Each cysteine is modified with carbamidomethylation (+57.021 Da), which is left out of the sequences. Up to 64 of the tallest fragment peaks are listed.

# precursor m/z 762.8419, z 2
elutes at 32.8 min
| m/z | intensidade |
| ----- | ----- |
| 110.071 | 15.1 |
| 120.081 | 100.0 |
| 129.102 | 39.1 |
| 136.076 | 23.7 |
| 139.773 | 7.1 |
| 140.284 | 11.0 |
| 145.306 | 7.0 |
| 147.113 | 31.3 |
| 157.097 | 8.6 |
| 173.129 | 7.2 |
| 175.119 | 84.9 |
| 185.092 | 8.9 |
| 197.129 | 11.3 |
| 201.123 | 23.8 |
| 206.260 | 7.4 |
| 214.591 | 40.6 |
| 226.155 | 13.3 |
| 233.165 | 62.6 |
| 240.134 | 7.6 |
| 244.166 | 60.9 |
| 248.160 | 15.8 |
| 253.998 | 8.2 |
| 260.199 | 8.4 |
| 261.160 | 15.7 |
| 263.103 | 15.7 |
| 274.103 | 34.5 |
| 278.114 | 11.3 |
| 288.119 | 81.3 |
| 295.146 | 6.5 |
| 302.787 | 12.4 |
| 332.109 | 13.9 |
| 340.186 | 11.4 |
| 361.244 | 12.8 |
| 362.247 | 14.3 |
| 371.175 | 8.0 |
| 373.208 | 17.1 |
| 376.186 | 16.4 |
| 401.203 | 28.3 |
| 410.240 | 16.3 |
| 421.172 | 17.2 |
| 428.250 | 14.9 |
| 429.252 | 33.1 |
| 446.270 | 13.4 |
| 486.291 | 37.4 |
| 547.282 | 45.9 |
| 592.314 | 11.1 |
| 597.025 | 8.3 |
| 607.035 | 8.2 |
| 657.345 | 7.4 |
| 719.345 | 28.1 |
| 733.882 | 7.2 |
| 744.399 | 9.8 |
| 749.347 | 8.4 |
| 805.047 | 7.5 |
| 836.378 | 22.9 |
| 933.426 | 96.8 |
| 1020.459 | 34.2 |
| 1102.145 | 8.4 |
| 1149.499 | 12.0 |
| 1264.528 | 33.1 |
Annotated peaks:
175.12	y_1
547.28	y_4
749.35	y_6
836.38	y_7
933.43	y_8
1020.46	y_9
1149.50	y_10
1264.53	y_11
261.16	b_2
376.19	b_3
233.17	a_2
332.11	int(DES)
120.08	F immonium
Candidate: LFDESPSSDKEDR
Reliability: almost certain
Elemental formula: C63H97N17O27; Intensity explained: 39%; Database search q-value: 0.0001; Taxon: Saccharomyces cerevisiae; Neutral mass: 1523.669 Da; Order not shown by the fragments: L1-F2, S8-D9, K10-D12

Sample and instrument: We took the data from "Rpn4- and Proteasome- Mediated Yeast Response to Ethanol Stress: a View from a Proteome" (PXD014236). Origin (species): Saccharomyces cerevisiae. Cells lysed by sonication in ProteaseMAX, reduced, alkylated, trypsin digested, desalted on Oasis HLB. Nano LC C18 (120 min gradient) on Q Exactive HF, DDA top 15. Recorded for this sample: medium: YPD. Proteins were cut into peptides with trypsin. Instrument of acquisition: Q Exactive HF.